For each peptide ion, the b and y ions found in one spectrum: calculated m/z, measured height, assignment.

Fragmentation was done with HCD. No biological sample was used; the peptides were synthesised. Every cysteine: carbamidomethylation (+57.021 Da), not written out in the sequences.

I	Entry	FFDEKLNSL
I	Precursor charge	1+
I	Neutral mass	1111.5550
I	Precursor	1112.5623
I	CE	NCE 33
m/z|intensidad|asignación
219.1339|200|y2
295.1441|3501|b2
333.1768|200|y3
410.1711|7598|b3
539.2136|5000|b4
574.3559|2800|y5
667.3086|3000|b5
703.3985|1300|y6
780.3926|10000|b6
818.4254|1000|y7
894.4356|3101|b7
965.4938|200|y8
981.4677|1600|b8

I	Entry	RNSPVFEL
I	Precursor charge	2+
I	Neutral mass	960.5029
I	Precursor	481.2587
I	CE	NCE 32
m/z|intensidad|asignación
132.1019|3401|y1
228.1217|300|b4^2
261.1445|300|y2
271.1513|200|b2
358.1833|900|b3
408.2129|200|y3
455.2361|200|b4
554.3045|10000|b5
701.3729|7202|b6
830.4155|4700|b7

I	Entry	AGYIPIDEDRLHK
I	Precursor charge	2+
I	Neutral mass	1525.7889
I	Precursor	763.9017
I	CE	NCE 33
m/z|intensidad|asignación
147.1128|400|y1
284.1717|300|y2
292.1292|8501|b3
405.2133|500|b4
502.2660|200|b5
513.2723|100|y8^2
553.3569|700|y4
561.7988|5298|y9^2
618.3408|700|y10^2
668.3839|400|y5
690.8489|100|b12^2
797.4265|1000|y6
912.4534|1200|y7
1025.5375|700|y8
1122.5902|10000|y9
1130.5476|100|b10
1235.6743|200|y10

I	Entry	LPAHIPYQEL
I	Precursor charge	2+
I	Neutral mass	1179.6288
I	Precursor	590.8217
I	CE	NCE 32
m/z|intensidad|asignación
132.1019|3601|y1
211.1441|600|b2
261.1445|500|y2
315.1921|500|b6^2
396.7238|500|b7^2
419.2401|10000|b4
460.7531|1400|b8^2
525.2744|500|b9^2
532.3242|9902|b5
629.3770|1100|b6
649.3192|1700|y5
762.4033|300|y6
792.4403|3701|b7
920.4988|2300|b8
1049.5415|1000|b9
1067.5520|300|y9

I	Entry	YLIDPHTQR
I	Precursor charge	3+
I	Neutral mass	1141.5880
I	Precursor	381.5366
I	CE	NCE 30
m/z|intensidad|asignación
175.1190|600|y1
271.1457|4700|y4^2
277.1547|1300|b2
303.1775|500|y2
319.6721|10000|y5^2
377.1855|700|y6^2
404.2252|3799|y3
433.7276|400|y7^2
505.2657|100|b4
541.2841|2600|y4
638.3369|4500|y5
753.3638|900|y6

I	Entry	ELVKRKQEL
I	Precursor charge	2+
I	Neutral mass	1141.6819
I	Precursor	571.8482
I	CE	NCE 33
m/z|intensidad|asignación
132.1019|600|y1
243.1339|6401|b2
342.2024|400|b3
377.7503|400|b6^2
389.2031|400|y3
401.2507|1200|y6^2
441.7796|3000|b7^2
450.7849|6001|y7^2
506.3009|10000|b8^2
507.3269|4600|y8^2
517.2980|800|y4
626.3984|600|b5
673.3992|3201|y5
754.4934|1600|b6
801.4941|7998|y6
882.5519|1000|b7
900.5625|8599|y7
1011.5945|400|b8

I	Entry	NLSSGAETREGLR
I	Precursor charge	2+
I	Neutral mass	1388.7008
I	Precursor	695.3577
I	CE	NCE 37
m/z|intensidad|asignación
175.1190|10000|y1
228.1343|9463|b2
315.1663|1505|b3
345.2245|6450|y3
366.2116|5376|y6^2
466.2514|753|y8^2
474.2671|2258|y4
494.7621|1505|y9^2
530.2569|430|b6
538.2782|2043|y10^2
581.7942|2688|y11^2
638.3362|1936|y12^2
731.4158|1183|y6
916.4483|645|b9
988.5170|1075|y9
1045.4908|1398|b10
1075.5491|1075|y10
1162.5811|2151|y11
1215.5964|1720|b12